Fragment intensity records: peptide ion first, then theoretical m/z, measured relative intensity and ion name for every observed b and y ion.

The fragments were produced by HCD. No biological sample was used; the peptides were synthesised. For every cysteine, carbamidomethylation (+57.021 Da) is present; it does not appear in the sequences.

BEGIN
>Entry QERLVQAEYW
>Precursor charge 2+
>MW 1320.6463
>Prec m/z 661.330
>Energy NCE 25
# m/z (Th)	Relative intensity %	label
1117.564	49.00	b9
1064.552	1.00	y8
954.500	100.00	b8
825.458	17.00	b7
754.421	18.01	b6
696.299	4.00	y5
626.362	14.00	b5
568.240	3.00	y4
559.285	11.00	b9^2
527.294	3.00	b4
497.203	2.00	y3
477.754	35.01	b8^2
414.210	1.00	b3
413.233	10.00	b7^2
377.714	5.00	b6^2
368.160	64.01	y2
205.097	45.00	y1
END

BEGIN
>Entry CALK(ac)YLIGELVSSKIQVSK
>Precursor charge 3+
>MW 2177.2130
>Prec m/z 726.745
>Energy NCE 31
# m/z (Th)	Relative intensity %	label
1387.816	22.00	y13
1274.731	37.01	y12
1217.710	9.00	y11
1090.560	9.00	b9
1088.667	11.00	y10
975.583	52.00	y9
917.538	27.00	y16^2
876.515	100.00	y8
832.485	40.99	y15^2
791.412	27.00	b6
789.483	13.00	y7
750.953	23.00	y14^2
694.411	31.01	y13^2
678.328	24.00	b5
637.869	25.00	y12^2
574.356	12.00	y5
544.837	11.00	y10^2
515.265	33.01	b4
461.272	12.00	y4
438.761	8.00	y8^2
345.159	68.02	b3
333.213	11.00	y3
234.145	29.00	y2
232.075	87.99	b2
147.113	28.00	y1
END

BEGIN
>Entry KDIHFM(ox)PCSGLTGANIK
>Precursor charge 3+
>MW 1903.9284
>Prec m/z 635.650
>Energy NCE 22
# m/z (Th)	Relative intensity %	label
1117.567	15.38	y11
888.924	15.38	y16^2
860.484	30.76	y9
788.376	30.76	b6
774.869	7.69	y14^2
773.452	23.07	y8
716.430	7.69	y7
706.339	7.69	y13^2
702.326	15.38	b12^2
651.802	38.45	b11^2
641.341	15.38	b5
632.805	23.07	y12^2
603.346	46.14	y6
595.260	15.38	b10^2
566.749	23.07	b9^2
559.287	100.00	y11^2
523.233	30.76	b8^2
502.298	23.07	y5
494.272	15.38	b4
394.692	30.76	b6^2
END

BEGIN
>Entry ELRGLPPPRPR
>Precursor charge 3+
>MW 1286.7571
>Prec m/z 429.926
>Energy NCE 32
# m/z (Th)	Relative intensity %	label
666.393	4.17	b6
622.378	20.83	y5
569.341	100.00	b5
557.330	9.72	b10^2
525.326	31.93	y4
508.804	6.94	b9^2
456.257	8.33	b4
445.272	37.49	y8^2
428.273	2.78	y3
416.761	5.56	y7^2
399.235	4.17	b3
382.227	2.78	b7^2
360.219	84.68	y6^2
333.700	34.71	b6^2
311.693	22.22	y5^2
285.174	6.94	b5^2
272.172	15.27	y2
263.166	6.94	y4^2
243.134	2.78	b2
175.119	18.05	y1
END